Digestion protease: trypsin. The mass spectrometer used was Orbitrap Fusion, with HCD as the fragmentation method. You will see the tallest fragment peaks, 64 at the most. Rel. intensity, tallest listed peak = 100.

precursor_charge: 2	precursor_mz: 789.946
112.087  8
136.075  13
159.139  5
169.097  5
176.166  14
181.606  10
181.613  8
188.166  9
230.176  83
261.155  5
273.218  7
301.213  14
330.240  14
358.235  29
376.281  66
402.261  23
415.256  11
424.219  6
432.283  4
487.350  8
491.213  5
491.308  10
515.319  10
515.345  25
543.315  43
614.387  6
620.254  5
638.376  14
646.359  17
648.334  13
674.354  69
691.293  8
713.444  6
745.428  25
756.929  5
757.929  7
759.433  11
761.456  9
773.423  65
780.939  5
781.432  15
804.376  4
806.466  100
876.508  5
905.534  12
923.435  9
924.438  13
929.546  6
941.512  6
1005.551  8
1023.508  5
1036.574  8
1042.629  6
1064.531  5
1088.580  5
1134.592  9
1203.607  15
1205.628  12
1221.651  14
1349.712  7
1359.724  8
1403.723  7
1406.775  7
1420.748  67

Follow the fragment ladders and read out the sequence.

For the precursor at m/z 789.946 in charge state 2+, the neutral mass is 1577.877 Da.

y ions: C-terminus first, starting mass water plus a proton (19.018):
y1 376.281: +357.263 = K(+229.16)
y2 491.308: +115.027 = D
y3 638.376: +147.068 = F
y5 806.466: +168.090 = possibly A + P (order not shown)
y6 905.534: +99.068 = V
y7 1036.574: +131.040 = M
y9 1221.651: +185.077 = possibly A + N, or G + Q (order not shown)
Taking the last y ion from MH+ leaves 357.23 = Q with the terminal +229.16

For the b series, read from the N-terminus and start from a proton (1.007):
b1 358.235: +357.228 = Q with the terminal +229.16
b2 415.256: +57.021 = G
b3 543.315: +128.059 = Q
b4 674.354: +131.039 = M
b5 773.423: +99.069 = V
b7 941.512: +168.089 = possibly A + P (order not shown)
b8 1088.580: +147.068 = F
b9 1203.607: +115.027 = D
Whole peptide (MH+, less water) minus the last b ion: 357.27 = K(+229.16)

Reading, N- to C-terminus: [+229.1629]-QGQMV<gap 168.089>FDK[+229.1629] (unresolved stretches are given as masses).

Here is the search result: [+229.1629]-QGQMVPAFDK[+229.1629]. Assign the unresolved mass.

PA accounts for the 168.089 gap (calc. 168.090).
The peptide's calculated mass is 1577.864 Da.

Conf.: secure
Ion assignments: 169.097 [int PA], 330.240 [a1], 358.235 [b1], 376.281 [y1], 415.256 [b2], 491.308 [y2], 515.319 [a3], 543.315 [b3], 638.376 [y3], 646.359 [a4], 674.354 [b4], 745.428 [a5], 773.423 [b5], 780.939 [precursor-H2O(2+)], 781.432 [precursor-NH3(2+)], 806.466 [y5], 905.534 [y6], 941.512 [b7], 1036.574 [y7], 1088.580 [b8], 1203.607 [b9], 1221.651 [y9]